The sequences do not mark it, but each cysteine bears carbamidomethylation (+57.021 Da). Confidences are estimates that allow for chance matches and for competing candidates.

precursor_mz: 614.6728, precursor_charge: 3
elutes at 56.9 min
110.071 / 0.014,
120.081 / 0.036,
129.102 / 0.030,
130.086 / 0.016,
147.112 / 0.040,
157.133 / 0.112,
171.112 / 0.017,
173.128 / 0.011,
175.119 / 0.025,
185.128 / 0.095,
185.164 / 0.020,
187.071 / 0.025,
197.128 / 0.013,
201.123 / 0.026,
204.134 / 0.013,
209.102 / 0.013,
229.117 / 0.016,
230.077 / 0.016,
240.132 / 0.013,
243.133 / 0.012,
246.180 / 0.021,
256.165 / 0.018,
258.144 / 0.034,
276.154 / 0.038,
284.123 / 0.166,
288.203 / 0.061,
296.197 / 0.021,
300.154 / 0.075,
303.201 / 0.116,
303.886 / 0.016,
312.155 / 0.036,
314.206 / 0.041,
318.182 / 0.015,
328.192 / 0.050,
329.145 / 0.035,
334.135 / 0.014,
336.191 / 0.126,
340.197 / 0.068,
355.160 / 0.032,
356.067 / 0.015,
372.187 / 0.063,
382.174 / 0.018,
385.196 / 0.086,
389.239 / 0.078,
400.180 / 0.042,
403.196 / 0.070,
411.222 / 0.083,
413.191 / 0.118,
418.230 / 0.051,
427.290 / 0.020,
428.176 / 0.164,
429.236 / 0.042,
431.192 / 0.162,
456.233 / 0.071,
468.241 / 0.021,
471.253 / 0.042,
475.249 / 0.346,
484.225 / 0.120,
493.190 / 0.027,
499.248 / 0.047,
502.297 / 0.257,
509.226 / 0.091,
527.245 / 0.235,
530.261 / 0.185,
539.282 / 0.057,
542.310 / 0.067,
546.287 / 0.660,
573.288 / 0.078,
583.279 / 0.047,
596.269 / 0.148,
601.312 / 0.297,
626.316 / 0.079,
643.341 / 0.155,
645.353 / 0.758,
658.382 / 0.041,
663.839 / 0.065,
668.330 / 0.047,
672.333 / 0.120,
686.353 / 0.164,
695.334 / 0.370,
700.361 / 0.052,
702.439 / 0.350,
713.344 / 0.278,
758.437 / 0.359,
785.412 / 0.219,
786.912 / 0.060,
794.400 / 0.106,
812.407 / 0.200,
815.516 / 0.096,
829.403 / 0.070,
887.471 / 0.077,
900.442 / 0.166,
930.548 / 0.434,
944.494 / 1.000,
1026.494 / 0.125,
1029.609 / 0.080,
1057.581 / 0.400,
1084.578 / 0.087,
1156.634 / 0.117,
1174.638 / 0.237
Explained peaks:
120.081: imm. F
129.102: y1-18
130.086: y1-17
147.112: y1
157.133: a2
171.112: int(LG)
185.128: b2
187.071: int(DA)
230.077: int(GDG)
243.133: int(EI)
246.180: y2
256.165: b3
284.123: int(APD)
300.154: int(LGE)
303.201: y3
318.182: int(AFV)
329.145: int(GDGV)
355.160: int(APDA)
418.230: y4
431.192: int(PDAF)
468.241: b5
475.249: y5
530.261: int(PDAFV)
539.282: b6
546.287: y6
643.341: int(PDAFVL)
645.353: y7
668.330: b7-18
686.353: b7
758.437: y8
785.412: b8
887.471: y9
944.494: y10
1057.581: y11
1084.578: b11
Match: AIAPDAFVLGEIVAGDGVK 99%
Mods: none; Chemical formula: C84H136N20O26; Share of listed intensity explained: 48%; Bond coverage: 16 of 18; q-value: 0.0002; Precursor neutral mass: 1840.997 Da; Order not fixed by the main ion series: A1-I2, P4-D5
Likely also present: VPTNDVSVVDLTVLLEK [z=3] - b2 197.128, y2 276.154, y3 389.239, b5 527.245, y6 702.439, b7 713.344, b8 812.407, y7 815.516, y8 930.548, y9 1029.609

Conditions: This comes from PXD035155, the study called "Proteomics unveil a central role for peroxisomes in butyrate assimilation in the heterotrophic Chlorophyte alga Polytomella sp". This sample is of Polytomella sp. SAG 198.80 origin. The sample: strain: SAG 198.80; material: cells; medium: HBP medium with butyrate (1 gC/L); time: exponential growth phase. The protease here was trypsin. Acquisition was done on Q Exactive HF.